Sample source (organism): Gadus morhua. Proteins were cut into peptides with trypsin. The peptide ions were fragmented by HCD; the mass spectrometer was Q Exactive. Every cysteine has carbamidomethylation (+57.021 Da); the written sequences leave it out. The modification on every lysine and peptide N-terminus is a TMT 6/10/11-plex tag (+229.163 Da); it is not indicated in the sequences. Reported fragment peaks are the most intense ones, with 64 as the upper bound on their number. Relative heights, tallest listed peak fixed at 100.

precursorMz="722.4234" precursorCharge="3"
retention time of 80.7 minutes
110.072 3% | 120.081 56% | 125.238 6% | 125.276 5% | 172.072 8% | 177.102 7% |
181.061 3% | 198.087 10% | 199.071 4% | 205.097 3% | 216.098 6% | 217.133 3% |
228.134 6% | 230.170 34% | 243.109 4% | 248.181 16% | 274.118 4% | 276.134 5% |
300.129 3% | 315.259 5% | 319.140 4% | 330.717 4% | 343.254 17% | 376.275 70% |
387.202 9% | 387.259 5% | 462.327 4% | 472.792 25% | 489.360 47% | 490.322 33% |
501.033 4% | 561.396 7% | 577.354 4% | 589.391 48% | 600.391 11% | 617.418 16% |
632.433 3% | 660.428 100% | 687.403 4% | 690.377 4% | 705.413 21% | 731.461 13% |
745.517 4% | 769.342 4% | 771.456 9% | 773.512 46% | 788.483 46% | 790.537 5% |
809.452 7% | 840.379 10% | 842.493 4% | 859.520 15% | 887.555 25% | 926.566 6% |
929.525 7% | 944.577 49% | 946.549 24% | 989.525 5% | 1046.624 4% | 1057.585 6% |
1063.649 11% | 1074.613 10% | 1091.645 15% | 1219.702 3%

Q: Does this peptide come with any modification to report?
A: No reportable modification.

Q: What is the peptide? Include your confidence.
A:
#1 LFVALNGFQSAGNQLK, 99%

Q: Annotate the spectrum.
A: 120.081 -> imm. F; 172.072 -> NG internal; 177.102 -> GF-CO internal; 198.087 -> QS-H2O internal; 205.097 -> GF internal; 216.098 -> QS internal; 228.134 -> LN internal; 230.170 -> cleaved tag; 243.109 -> NQ internal; 276.134 -> FQ internal; 300.129 -> GNQ internal; 315.259 -> a1; 319.140 -> NGF internal; 343.254 -> b1; 376.275 -> y1; 462.327 -> a2; 489.360 -> y2; 490.322 -> b2; 561.396 -> a3; 589.391 -> b3; 600.391 -> y3-NH3; 617.418 -> y3; 632.433 -> a4; 660.428 -> b4; 731.461 -> y4; 745.517 -> a5; 771.456 -> y5-NH3; 773.512 -> b5; 788.483 -> y5; 842.493 -> y6-NH3; 859.520 -> y6; 887.555 -> b6; 926.566 -> b7-H2O; 929.525 -> y7-NH3; 944.577 -> b7; 946.549 -> y7; 1057.585 -> y8-NH3; 1063.649 -> a8; 1074.613 -> y8; 1091.645 -> b8; 1219.702 -> b9

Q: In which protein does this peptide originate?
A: Very long-chain specific acyl-CoA dehydrogenase, mitochondrial (acadvl, A0A8C5BSU8), residues 471 to 486.

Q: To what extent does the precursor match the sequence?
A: theoretical_mz=722.4209; error=+3.4 ppm.